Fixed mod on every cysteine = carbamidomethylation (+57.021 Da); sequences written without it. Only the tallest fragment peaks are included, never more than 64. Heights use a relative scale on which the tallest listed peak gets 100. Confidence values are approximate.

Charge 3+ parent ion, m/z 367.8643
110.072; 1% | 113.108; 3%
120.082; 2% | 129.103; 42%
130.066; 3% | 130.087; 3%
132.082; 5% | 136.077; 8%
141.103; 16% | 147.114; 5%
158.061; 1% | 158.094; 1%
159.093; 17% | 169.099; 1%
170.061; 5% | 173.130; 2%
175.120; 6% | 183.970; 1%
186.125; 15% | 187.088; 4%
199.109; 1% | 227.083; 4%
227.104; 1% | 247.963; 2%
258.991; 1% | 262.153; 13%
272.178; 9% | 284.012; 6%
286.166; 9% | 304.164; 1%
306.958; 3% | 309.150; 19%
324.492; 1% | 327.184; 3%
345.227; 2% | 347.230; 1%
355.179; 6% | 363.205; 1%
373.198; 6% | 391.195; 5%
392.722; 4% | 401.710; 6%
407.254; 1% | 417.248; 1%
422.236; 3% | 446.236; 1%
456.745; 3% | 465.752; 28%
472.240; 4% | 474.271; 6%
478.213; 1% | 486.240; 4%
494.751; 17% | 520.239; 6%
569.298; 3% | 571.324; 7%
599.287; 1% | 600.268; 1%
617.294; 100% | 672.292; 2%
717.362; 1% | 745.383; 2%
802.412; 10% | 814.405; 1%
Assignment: LWGKPEESR
Confidence: 99%
Calculated mass: 1100.5615 Da
Explained intensity: 53%
Cleavages seen: 8 of 8
Species: Homo sapiens
Observed mass: 1100.571 Da
Residues whose order the peaks leave open: none
Interpreted peaks: {"175.12": "y1", "262.15": "y2", "391.20": "y3", "520.24": "y4", "617.29": "y5", "309.15": "y5(2+)", "745.38": "y6", "373.20": "y6(2+)", "802.41": "y7", "401.71": "y7(2+)", "494.75": "y8(2+)", "158.09": "y1-NH3", "599.29": "y5-H2O", "600.27": "y5-NH3", "486.24": "y8-NH3(2+)", "272.18": "a2", "186.13": "internal GK", "199.11": "internal PE-CO", "227.10": "internal PE", "159.09": "imm. W"}

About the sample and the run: Organism(s): Homo sapiens. Precursors were fragmented using HCD.